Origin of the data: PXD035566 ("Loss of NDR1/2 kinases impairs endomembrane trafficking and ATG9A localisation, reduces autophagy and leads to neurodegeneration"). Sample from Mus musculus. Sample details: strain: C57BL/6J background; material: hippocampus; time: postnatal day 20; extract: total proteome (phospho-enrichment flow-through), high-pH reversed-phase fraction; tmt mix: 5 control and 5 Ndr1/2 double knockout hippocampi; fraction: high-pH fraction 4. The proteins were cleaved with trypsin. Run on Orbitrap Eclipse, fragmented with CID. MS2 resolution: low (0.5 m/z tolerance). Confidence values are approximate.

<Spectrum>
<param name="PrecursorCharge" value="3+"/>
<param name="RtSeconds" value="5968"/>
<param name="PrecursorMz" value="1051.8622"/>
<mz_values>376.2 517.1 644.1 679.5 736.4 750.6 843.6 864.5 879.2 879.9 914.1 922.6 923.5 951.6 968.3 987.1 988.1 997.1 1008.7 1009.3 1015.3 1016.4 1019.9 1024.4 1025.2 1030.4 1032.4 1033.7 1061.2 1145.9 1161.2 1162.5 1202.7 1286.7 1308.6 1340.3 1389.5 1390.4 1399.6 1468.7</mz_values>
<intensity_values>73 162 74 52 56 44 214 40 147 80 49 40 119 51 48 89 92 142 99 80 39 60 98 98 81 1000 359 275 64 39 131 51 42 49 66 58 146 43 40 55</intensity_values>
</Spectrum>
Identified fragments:
- 376.2: y1
- 864.5: y5
- 1032.4: y7
- 517.1: y7++
- 1161.2: y8
- 1308.6: y9
- 1468.7: y10
- 987.1: b6
- 1286.7: b9
- 1399.6: b10
- 843.6: b13++
- 923.5: b14++
- 997.1: b15++
- 1061.2: b16++
- 1202.7: b19++
- 1340.3: b21++
- 1389.5: b22++
- 1015.3: y7-NH3
- 988.1: b15-H2O++
Putative peptide: (+229.16)-YHEQLSVAEITNAC(+57.02)FEPANQM(+15.99)VK(+229.16) (prob. 98%)
Calculated monoisotopic mass: 3152.5677 Da
Matched intensity: 44%
Bonds covered: 11 of 22
Neutral mass: 3152.565 Da
Peptide ends: one end was not made by the enzyme
Residues whose order the peaks leave open: Y1-S6, V7-E9, T11-A13, P17-A18, Q20-M21